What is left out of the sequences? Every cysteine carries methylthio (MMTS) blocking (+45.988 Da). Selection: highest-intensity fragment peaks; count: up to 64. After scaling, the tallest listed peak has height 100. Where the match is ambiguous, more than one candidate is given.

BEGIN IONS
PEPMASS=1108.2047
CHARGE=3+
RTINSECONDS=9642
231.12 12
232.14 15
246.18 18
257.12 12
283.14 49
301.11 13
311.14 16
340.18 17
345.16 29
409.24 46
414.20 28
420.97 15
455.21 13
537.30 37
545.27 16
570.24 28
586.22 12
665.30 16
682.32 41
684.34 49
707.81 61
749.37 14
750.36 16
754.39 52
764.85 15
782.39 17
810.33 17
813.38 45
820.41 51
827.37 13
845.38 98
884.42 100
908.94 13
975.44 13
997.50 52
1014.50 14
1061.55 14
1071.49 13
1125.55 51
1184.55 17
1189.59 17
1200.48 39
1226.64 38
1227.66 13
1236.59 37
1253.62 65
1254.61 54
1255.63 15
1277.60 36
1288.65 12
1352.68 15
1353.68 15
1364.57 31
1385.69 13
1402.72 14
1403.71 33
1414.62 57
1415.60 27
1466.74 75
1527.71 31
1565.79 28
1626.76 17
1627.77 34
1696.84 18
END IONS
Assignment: FYENKYPEIDDIVMVNVQQIAEM(ox)GAYVK (confidence 0.99)
Precursor mass error: -0.4 ppm | Share of listed intensity explained: 68% | Bonds covered: 20 of 27 | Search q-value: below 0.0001 | Source protein: Eukaryotic translation initiation factor 2 subunit alpha (SUI2, P20459) | Protein positions: 8-35 | Precursor neutral mass: 3321.592 Da
Annotated peaks: 246.18 (y2), 409.24 (y3), 537.30 (y5), 684.34 (y6), 813.38 (y7), 884.42 (y8), 997.50 (y9), 1125.55 (y10), 1253.62 (y11), 1352.68 (y12), 1466.74 (y13), 1565.79 (y14), 1696.84 (y15), 311.14 (b2), 682.32 (b5), 845.38 (b6), 1071.49 (b8), 1184.55 (b9), 1414.62 (b11), 707.81 (b11++), 1527.71 (b12), 1626.76 (b13), 1255.63 (b21++), 820.41 (y8-CH4SO), 1236.59 (y11-NH3), 1402.72 (y13-CH4SO), 665.30 (b5-NH3), 827.37 (b6-H2O), 414.20 (b6-H2O++), 283.14 (a2), 231.12 (internal VM), 257.12 (internal QQ), 340.18 (internal PEI), 345.16 (internal MVN), 455.21 (internal PEID), 570.24 (internal PEIDD), 1353.68 (y12 M+1)

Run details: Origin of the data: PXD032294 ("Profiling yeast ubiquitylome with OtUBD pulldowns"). Taxon: Saccharomyces cerevisiae. Sample conditions: material: whole cell lysate, affinity pulldown eluate; medium: YPD; time: mid-exponential phase. Proteins were digested with trypsin. Acquisition was done on Q Exactive.